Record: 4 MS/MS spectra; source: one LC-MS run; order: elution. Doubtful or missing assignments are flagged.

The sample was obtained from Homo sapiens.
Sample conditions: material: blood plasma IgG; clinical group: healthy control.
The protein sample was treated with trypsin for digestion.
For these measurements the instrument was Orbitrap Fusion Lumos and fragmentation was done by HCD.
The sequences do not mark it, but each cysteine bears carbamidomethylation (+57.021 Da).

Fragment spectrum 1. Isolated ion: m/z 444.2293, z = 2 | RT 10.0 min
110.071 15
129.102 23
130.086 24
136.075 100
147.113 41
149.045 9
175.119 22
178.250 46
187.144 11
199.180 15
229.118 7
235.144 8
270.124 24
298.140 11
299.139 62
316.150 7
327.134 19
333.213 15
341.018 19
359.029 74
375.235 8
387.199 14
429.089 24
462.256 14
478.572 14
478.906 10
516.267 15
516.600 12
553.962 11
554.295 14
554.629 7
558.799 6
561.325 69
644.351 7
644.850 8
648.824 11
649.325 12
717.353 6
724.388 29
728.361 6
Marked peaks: none made
Candidates: no reliable match

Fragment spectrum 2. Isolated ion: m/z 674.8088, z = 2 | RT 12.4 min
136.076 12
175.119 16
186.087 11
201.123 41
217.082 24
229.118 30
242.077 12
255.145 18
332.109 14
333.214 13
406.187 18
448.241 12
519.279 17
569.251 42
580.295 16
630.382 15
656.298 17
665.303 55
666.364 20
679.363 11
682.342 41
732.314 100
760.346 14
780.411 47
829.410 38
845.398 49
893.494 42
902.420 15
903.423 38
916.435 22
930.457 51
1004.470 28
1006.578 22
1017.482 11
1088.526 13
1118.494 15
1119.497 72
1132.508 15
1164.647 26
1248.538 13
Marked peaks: 333.214 is y3 +SVK, 448.241 is y4 +D, 519.279 is y5 +A, 682.342 is y6 +Y, 845.398 is y7 +Y, 242.077 is b3-17, 136.076 is imm Y
Candidates:
1) SNGGSTYYADSVK (fair)

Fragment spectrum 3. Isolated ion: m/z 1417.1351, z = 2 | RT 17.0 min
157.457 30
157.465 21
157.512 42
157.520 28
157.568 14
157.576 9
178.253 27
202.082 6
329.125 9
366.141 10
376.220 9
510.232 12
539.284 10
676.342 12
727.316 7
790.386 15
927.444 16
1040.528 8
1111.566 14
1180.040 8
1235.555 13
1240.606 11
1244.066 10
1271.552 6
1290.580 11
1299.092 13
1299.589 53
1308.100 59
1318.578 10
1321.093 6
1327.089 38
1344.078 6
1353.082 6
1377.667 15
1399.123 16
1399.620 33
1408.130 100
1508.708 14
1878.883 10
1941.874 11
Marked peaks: 376.220 is y3 +TQK, 539.284 is y4 +Y, 676.342 is y5 +H, 790.386 is y6 +N, 927.444 is y7 +H, 1040.528 is y8 +L, 1111.566 is y9 +A, 1240.606 is y10 +E, 1377.667 is y11 +H, 1508.708 is y12 +M, 1941.874 is y16, 1180.040 is y20^2, 1244.066 is y21^2 +Q, 1308.100 is y22^2 +Q, 1344.078 is b22^2, 1235.555 is y21-17^2, 1299.092 is y22-18^2, 1299.589 is y22-17^2, 329.125 is b2-18, 727.316 is b6-18, 1408.130 is p-18^2
Candidates:
1) W[+31.9898]QQGNVFSCSVMHEALHNHYTQK (good)

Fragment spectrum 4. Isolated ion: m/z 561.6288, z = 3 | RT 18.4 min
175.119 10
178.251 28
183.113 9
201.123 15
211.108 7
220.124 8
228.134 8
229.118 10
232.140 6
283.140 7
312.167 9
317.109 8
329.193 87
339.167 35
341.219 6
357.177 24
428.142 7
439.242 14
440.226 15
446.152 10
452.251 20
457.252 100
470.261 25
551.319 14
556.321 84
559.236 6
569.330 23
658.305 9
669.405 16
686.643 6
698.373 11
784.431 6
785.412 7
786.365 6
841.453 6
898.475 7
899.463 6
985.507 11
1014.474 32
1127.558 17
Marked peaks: 175.119 is y1 +R, 232.140 is y2 +G, 329.193 is y3 +P, 457.252 is y4 +Q, 556.321 is y5 +V, 669.405 is y6 +L, 229.118 is b2 +EV, 1014.474 is b10, 1127.558 is b11 +L, 312.167 is y3-17, 439.242 is y4-18, 440.226 is y4-17, 211.108 is b2-18, 201.123 is a2, 228.134 is int. VQ, 283.140 is int. QPG, 341.219 is int. LVQ
Candidates:
1) EVKLEES[+27.9949]GGGLVQPGR (speculative)